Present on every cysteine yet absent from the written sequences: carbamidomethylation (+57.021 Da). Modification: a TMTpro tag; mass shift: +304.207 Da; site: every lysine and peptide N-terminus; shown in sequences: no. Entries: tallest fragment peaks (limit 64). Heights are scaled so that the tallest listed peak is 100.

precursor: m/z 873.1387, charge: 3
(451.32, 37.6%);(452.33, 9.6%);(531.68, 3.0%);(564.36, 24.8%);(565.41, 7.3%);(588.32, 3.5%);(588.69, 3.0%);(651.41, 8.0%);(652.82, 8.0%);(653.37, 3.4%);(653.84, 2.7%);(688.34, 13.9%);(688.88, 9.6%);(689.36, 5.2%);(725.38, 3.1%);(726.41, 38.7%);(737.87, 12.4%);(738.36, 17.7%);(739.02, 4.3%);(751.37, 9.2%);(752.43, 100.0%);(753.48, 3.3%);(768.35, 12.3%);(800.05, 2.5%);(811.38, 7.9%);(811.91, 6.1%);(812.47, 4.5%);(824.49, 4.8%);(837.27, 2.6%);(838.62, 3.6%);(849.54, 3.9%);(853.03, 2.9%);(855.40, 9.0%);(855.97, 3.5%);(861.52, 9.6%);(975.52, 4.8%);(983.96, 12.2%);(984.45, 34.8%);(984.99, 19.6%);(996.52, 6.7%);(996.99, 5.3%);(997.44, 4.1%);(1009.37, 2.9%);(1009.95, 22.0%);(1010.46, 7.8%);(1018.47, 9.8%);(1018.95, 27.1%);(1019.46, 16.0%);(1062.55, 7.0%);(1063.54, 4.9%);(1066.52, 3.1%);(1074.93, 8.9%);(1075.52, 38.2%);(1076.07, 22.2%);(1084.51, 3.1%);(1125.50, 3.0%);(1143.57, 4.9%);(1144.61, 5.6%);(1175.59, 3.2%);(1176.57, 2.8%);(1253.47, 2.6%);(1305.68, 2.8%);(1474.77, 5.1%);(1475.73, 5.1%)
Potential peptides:
1) ALAGCDAVIEAVFEDTSLK (strong)
Precursor mass error: -0.9 ppm; Cleavages seen: 10 of 18; Protein match: Enoyl-CoA hydratase [isoleucine degradation] (KY5_7098, A0A291QKS7); Protein's organism: Streptomyces formicae; Observed mass: 2616.394 Da; Termini: one end was not made by the enzyme
Peak labels: {"451.32": "y1", "452.33": "y1 13C", "564.36": "y2", "565.41": "y2 13C", "588.32": "b9^2", "651.41": "y3", "652.82": "b10^2", "688.34": "b11^2", "738.36": "b12^2", "752.43": "y4", "753.48": "y4 13C", "811.38": "b13^2", "849.54": "y5-18", "984.45": "b16^2", "996.52": "y6", "1018.47": "b17-18^2", "1062.55": "b8", "1063.54": "b8 13C", "1074.93": "b18-18^2", "1125.50": "y7-18", "1143.57": "y7", "1175.59": "b9", "1176.57": "b9 13C", "1474.77": "b12", "1475.73": "b12 13C"}

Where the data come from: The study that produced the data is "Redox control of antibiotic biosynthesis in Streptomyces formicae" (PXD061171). Species: Streptomyces formicae. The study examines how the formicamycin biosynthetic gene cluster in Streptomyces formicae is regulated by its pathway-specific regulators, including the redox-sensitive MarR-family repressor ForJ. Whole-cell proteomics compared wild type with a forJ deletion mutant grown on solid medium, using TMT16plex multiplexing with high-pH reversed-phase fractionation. Sample conditions: material: whole-cell biomass; medium: SFM agar; time: 5 days growth. Proteolytic enzyme: trypsin. Run on Orbitrap Eclipse, fragmented with CID. Low-resolution MS/MS; allow 0.5 m/z on fragment masses.